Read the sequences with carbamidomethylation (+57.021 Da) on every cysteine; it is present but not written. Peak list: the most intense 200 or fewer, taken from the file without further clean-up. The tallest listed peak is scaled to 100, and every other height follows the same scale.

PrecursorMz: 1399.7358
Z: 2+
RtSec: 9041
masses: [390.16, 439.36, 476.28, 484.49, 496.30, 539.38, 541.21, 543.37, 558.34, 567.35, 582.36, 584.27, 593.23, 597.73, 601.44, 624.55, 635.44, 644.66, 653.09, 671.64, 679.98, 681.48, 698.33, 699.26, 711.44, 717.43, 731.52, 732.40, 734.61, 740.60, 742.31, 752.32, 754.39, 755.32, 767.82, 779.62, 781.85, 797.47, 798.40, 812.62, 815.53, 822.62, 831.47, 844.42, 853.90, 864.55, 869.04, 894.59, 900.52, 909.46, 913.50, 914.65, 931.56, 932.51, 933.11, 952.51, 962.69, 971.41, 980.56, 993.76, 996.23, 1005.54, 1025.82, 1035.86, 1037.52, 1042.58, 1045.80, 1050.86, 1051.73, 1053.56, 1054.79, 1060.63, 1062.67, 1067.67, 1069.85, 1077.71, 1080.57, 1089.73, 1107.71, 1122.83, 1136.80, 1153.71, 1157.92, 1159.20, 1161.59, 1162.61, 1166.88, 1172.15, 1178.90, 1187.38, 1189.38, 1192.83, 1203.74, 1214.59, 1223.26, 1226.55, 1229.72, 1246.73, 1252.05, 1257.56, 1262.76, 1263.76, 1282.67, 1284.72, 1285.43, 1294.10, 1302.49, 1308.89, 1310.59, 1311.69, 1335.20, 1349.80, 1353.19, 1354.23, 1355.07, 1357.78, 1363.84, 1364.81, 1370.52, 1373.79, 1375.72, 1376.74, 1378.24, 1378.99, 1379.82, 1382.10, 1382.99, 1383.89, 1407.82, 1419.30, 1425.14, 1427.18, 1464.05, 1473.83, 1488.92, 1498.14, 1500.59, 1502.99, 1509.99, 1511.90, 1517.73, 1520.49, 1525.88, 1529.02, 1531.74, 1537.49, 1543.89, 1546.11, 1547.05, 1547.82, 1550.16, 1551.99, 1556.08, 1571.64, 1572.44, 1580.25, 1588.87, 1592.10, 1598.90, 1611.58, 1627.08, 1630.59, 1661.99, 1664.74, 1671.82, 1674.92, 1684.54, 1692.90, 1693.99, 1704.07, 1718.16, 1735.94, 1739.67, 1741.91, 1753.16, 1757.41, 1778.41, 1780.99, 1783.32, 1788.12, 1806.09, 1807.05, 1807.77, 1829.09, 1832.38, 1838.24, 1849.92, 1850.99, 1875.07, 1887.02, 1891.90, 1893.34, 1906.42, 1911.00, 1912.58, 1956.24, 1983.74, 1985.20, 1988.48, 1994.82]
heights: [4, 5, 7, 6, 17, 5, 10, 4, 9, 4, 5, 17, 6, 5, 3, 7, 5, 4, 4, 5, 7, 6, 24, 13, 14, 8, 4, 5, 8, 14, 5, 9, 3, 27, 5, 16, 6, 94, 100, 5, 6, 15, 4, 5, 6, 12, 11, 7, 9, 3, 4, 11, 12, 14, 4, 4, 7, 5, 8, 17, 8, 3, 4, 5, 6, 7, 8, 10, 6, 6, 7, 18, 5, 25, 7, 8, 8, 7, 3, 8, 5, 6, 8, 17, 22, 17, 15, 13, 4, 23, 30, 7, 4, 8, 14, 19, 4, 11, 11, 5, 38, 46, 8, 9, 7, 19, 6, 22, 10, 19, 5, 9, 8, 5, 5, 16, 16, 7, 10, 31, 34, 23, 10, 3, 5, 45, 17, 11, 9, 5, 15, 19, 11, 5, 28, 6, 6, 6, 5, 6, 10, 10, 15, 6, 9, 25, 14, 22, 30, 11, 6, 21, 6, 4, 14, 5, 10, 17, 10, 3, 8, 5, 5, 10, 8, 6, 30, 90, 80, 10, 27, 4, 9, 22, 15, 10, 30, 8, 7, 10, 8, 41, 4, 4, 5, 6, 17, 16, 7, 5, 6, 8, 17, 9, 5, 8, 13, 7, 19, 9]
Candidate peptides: not identified
Observed mass: 2797.457 Da

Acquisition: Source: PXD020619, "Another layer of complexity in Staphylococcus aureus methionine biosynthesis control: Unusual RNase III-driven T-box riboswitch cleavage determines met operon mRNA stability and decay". This one is from Staphylococcus aureus subsp. aureus str. Newman. Digestion enzyme: trypsin. Dissociation method: CID. Fragment m/z values are accurate only to about 0.5.